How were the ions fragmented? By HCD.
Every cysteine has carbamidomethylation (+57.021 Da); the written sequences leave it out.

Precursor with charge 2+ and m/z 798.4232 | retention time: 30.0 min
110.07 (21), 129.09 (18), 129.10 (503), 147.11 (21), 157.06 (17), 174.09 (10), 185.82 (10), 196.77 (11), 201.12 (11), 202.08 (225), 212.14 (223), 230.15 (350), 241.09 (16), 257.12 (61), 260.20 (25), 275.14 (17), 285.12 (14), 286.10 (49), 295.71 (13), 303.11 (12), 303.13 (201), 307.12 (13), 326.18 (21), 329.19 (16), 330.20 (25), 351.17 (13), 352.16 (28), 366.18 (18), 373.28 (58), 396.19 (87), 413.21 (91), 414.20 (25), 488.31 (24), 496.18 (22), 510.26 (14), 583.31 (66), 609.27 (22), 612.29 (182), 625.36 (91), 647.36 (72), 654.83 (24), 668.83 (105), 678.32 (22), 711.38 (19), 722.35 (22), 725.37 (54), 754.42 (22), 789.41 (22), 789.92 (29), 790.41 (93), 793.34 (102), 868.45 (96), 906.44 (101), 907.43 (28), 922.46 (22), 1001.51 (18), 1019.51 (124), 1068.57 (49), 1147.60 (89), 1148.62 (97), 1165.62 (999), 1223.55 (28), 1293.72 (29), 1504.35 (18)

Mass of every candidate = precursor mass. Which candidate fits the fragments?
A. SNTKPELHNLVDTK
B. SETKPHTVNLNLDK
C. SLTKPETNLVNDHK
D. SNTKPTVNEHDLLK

Selected: D, SNTKPTVNEHDLLK. Count of matched b and y ions: 9 for A, 2 for B, 3 for C and 18 for D.

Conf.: 99%
Annotated peaks:
imm(H): 110.07
y(1)-H2O: 129.10
y(1): 147.11
a(2): 174.09
internal TV: 201.12
b(2): 202.08
internal TK-H2O: 212.14
internal TK: 230.15
y(2): 260.20
a(3): 275.14
b(3)-H2O: 285.12
b(3)-NH3: 286.10
b(3): 303.13
internal HDL: 366.18
y(3): 373.28
b(4)-H2O: 413.21
b(4)-NH3: 414.20
y(4): 488.31
internal NEHD: 496.18
b(5)-H2O: 510.26
y(10)++: 583.31
b(11)++: 612.29
y(5): 625.36
y(11)++: 647.36
b(12)++: 668.83
internal PTVNEH: 678.32
b(13)++: 725.37
y(6): 754.42
parent-H2O++: 789.41
y(7): 868.45
y(9): 1068.57
y(10)-H2O: 1147.60
y(10)-H2O isotope: 1148.62
y(10): 1165.62
b(11): 1223.55
y(11): 1293.72